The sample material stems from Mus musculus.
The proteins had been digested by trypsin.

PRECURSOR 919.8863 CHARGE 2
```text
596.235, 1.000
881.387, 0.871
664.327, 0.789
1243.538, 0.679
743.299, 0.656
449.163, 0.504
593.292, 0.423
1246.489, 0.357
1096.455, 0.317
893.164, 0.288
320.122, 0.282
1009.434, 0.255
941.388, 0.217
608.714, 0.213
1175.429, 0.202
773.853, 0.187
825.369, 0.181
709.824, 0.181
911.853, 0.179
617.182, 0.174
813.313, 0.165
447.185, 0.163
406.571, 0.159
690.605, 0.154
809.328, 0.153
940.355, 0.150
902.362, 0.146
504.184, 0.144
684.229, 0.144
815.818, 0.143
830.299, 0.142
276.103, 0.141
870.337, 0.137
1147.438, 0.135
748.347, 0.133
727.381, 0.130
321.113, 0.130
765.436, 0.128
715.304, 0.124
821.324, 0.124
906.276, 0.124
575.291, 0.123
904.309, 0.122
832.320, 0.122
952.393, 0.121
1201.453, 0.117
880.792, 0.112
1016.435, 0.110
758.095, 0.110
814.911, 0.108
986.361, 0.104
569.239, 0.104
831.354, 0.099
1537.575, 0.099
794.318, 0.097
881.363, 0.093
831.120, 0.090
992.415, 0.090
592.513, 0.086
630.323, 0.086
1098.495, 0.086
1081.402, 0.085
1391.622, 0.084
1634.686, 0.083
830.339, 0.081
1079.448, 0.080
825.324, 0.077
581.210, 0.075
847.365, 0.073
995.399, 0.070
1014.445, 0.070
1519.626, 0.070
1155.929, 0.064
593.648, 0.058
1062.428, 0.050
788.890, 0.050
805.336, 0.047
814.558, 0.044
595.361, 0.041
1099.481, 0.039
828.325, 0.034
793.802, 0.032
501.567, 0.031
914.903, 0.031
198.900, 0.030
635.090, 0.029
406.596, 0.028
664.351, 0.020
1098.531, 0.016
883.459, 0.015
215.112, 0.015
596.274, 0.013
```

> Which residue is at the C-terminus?
The residue is lysine (K).

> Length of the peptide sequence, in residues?
Its length is 15 residues.

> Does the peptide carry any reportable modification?
Yes. To report: carbamidomethylation on the N-terminus and carbamidomethylation on C9.

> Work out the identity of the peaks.
* 593.292 = y5
* 664.327 = y6 +A
* 881.387 = y8 +GC[Carbamidomethyl]
* 1009.434 = y9 +Q
* 1096.455 = y10 +S
* 1243.538 = y11 +F
* 1519.626 = y13 +EF
* 1634.686 = y14 +D
* 320.122 = b2 +[Carbamidomethyl]-FD
* 449.163 = b3 +E
* 596.235 = b4 +F
* 743.299 = b5 +F
* 830.339 = b6 +S
* 1175.429 = b9 +QGC[Carbamidomethyl]
* 1246.489 = b10 +A
* 575.291 = y5-H2O
* 992.415 = y9-NH3
* 1079.448 = y10-NH3
* 809.328 = y14-NH3^2
* 715.304 = a5
* 1147.438 = a9
* 447.185 = internal-PGYE

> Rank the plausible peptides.
[Carbamidomethyl]-FDEFFSQGC[Carbamidomethyl]APGYEK
How sure: 90%

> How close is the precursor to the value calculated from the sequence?
The theoretical value, m/z 919.8882, yields a relative error of -2.0 ppm.

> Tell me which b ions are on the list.
b2, b3, b4, b5, b6, b9 and b10.